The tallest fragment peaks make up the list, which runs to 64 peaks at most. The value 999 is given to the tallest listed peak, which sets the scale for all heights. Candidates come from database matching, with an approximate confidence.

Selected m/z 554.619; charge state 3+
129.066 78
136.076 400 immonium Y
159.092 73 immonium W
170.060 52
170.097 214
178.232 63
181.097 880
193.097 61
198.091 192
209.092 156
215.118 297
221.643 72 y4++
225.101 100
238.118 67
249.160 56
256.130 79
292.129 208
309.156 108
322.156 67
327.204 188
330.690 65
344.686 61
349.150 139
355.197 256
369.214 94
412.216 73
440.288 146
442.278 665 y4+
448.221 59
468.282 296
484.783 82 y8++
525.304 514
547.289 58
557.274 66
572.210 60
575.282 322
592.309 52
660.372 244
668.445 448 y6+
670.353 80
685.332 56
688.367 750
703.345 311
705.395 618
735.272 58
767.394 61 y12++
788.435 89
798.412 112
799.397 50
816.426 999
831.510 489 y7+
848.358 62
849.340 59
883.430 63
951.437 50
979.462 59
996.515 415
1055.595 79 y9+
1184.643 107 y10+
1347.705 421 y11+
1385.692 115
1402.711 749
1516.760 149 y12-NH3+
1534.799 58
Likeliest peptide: QWYESHYLLPLGR (99%)
Modified residues: none
Explained intensity: 23%

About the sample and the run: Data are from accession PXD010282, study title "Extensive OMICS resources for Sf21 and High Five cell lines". Species listed for the study: Spodoptera frugiperda and Trichoplusia ni. Recorded for this sample: strain: High Five; material: cells; extract: tryptic peptides, high pH reversed-phase prefractionated; method: MaxQuant Andromeda peak list, HCD FTMS. Protein digestion was performed with trypsin. Fragment peaks have been charge-reduced to 1+ wherever their charge could be determined.